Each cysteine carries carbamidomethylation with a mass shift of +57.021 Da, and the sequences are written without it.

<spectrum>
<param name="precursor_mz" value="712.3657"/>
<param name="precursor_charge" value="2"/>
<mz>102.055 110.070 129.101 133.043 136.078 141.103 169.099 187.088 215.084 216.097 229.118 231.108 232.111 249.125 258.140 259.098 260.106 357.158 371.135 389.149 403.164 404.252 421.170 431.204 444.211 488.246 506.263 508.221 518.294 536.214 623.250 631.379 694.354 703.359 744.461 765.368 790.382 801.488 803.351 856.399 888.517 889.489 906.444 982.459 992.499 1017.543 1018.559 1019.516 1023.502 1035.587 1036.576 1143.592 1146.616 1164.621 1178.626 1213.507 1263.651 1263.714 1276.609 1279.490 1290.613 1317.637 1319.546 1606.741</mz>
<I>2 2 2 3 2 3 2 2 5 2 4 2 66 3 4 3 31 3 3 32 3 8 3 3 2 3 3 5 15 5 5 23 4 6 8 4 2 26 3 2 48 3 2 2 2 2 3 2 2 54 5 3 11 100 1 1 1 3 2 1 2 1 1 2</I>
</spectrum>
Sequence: CVEFSGIINTGVK, probability 99%
Modified residues: only the fixed ones; Calculated mass: 1422.7177 Da; Error: -0.6 ppm; Share of listed intensity explained: 84%; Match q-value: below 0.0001
Marked peaks:
102.06 → imm(E)
129.10 → y1-H2O
133.04 → a1
216.10 → internal-NT
229.12 → internal-VE
232.11 → a2
260.11 → b2
371.14 → b3-H2O
389.15 → b3
404.25 → y4
421.17 → internal-EFSG
508.22 → a4
518.29 → y5
536.21 → b4
623.25 → b5
631.38 → y6
703.36 → parent-H2O++
744.46 → y7
801.49 → y8
888.52 → y9
906.44 → b8
1018.56 → y10-NH3
1035.59 → y10
1146.62 → y11-H2O
1164.62 → y11
1263.71 → y12

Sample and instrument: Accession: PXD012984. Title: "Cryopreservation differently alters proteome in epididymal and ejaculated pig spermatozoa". The origin of the sample is Sus scrofa domesticus. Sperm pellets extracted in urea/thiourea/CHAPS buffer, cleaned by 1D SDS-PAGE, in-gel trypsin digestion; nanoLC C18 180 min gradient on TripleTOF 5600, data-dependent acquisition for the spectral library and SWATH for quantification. Recorded for this sample: material: spermatozoa. Proteolytic enzyme: trypsin. Instrument of acquisition: TripleTOF 5600.